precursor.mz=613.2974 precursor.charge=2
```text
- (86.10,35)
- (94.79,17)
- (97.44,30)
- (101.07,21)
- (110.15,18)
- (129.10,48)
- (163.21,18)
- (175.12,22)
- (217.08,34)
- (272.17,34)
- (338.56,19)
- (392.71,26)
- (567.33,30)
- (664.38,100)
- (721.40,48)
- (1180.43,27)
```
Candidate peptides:
#1 TDSSNGPPPTPR [99%]
Modified residues: none | Chemical formula: C50H80N16O20 | Intensity explained: 51% | Residues whose order the peaks leave open: T1-D2, S3-N5, P8-T10
Peak assignments:
y6	664.38
y7	721.40
b2	217.08
y2	272.17
y5	567.33
y1	175.12

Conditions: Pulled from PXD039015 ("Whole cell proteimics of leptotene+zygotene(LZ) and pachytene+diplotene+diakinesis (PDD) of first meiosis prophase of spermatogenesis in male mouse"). The sample is from Mus musculus. The proteins were cleaved with trypsin. Mass spectrometer Q Exactive Plus, fragmentation HCD.